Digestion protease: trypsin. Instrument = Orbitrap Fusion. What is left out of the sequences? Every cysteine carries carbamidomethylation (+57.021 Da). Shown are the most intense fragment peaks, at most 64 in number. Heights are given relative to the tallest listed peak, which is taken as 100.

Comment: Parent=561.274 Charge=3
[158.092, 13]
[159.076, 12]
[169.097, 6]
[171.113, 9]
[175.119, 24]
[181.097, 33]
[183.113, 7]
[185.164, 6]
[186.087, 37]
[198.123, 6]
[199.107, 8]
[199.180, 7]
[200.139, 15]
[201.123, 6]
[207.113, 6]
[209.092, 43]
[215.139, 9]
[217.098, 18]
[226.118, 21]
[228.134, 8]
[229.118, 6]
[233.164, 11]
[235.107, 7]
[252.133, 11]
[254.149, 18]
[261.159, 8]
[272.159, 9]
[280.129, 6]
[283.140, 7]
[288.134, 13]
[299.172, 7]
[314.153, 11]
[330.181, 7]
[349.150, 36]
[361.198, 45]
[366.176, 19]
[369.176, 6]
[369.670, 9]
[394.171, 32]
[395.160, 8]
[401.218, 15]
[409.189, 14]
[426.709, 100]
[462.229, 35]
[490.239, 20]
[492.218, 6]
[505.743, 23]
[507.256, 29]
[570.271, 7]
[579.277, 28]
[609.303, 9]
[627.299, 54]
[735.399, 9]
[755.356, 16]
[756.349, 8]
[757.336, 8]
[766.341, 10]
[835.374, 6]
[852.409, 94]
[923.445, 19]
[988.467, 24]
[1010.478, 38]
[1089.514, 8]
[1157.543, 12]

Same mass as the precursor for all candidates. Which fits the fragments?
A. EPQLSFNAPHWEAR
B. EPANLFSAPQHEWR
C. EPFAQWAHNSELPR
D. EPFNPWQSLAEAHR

The answer is B, EPANLFSAPQHEWR. Ion matches (b and y): 1 for A, 14 for B, 2 for C and 1 for D.

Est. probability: 99%
Annotated peaks:
158.092 y1-NH3
159.076 int. SA
169.097 int. PA
175.119 y1
186.087 int. AN
198.123 int. PQ-CO
199.107 a2
200.139 int. NL-CO
207.113 int. FS-CO
209.092 b2-H2O
217.098 int. FS-H2O
226.118 int. PQ
228.134 int. NL
233.164 int. LF-CO
235.107 int. FS
261.159 int. LF
280.129 b3-H2O
283.140 int. PAN
299.172 int. ANL
314.153 y4++
361.198 y2
369.176 y5-H2O++
369.670 y5-NH3++
394.171 b4-H2O
426.709 y6++
462.229 y7++
490.239 y3
492.218 int. PQHE
505.743 y8++
507.256 b5-H2O
570.271 y9-H2O++
579.277 y9++
627.299 y4
755.356 y5
852.409 y6
923.445 y7
1010.478 y8
1157.543 y9